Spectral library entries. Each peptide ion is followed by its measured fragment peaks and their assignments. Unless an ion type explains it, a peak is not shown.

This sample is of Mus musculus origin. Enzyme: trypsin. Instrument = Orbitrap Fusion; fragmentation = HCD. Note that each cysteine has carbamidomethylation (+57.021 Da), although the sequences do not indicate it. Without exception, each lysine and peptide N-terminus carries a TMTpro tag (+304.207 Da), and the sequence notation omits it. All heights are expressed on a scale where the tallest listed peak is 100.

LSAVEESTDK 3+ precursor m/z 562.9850
(102.055,35) (E immonium); (171.077,11) (internal-ST-H2O)
(189.087,6) (internal-ST); (229.118,5) (internal-VE)
(241.082,11) (internal-EE-H2O); (259.093,10) (internal-EE)
(305.215,22) (intact tag); (390.305,5) (a_1)
(418.299,18) (b_1); (451.321,86) (y_1)
(487.322,9) (b_2-H2O); (505.332,24) (b_2)
(548.375,13) (a_3); (558.359,9) (b_3-H2O)
(566.349,55) (y_2); (576.370,100) (b_3)
(647.444,18) (a_4); (667.396,22) (y_3)
(675.438,74) (b_4); (754.429,16) (y_4)
(804.481,47) (b_5); (865.465,7) (y_5-H2O)
(883.471,6) (y_5); (933.523,12) (b_6)
(1002.549,7) (b_7-H2O)
Chance of being right: 99%

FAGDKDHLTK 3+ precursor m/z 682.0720
(110.071,57) (H immonium); (305.216,52) (intact tag)
(451.322,98) (y_1); (452.284,27) (b_1)
(523.324,23) (b_2); (552.370,86) (y_2)
(621.855,100) (b_6++); (665.453,32) (y_3)
(675.426,42) (y_6++); (676.073,45) (p-H2O+++)
(690.385,37) (b_7++); (695.372,67) (b_4)
(746.926,61) (b_8++); (797.450,22) (b_9++)
(802.514,69) (y_4)
Chance of being right: 99%

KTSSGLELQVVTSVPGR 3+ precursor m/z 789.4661
(175.120,55) (y_1); (305.216,21) (intact tag)
(312.168,24) (y_3-NH3); (329.195,45) (y_3)
(369.264,15) (b_1++); (506.821,20) (b_4++)
(535.331,14) (b_5++); (591.876,47) (b_6++)
(616.347,36) (y_6); (656.396,100) (b_7++)
(712.940,48) (b_8++); (715.414,45) (y_7)
(776.968,78) (b_9++); (783.469,17) (p-H2O+++)
(814.482,43) (y_8); (826.502,44) (b_10++)
(942.540,39) (y_9); (1055.626,29) (y_10)
(1629.888,21) (y_16)
Chance of being right: 99%